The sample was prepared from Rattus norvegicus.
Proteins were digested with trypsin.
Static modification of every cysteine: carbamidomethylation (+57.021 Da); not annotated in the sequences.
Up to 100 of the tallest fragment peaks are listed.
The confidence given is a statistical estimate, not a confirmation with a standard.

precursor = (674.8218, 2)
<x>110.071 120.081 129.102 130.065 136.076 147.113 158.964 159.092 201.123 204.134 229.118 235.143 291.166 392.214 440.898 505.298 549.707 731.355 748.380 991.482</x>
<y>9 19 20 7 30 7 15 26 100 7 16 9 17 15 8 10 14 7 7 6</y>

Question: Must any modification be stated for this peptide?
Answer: No, none to report.

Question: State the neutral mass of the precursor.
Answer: Applying (m/z − 1.00728) × 2 yields 1347.629 Da.

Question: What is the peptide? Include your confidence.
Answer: DIEGWQDLTSGK
Chance of being right: 0.99

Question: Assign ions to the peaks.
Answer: 147.113: y1 +K, 204.134: y2 +G, 291.166: y3 +S, 392.214: y4 +T, 505.298: y5 +L, 748.380: y7 +QD, 991.482: y9 +GW, 229.118: b2 +DI, 129.102: y1-H2O, 731.355: y7-NH3, 201.123: a2, 159.092: imm(W)

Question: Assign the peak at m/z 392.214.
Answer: Ion y4 is the peak at m/z 392.214: the last 4 residues (TSGK), charge 1+.

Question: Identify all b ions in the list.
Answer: b2.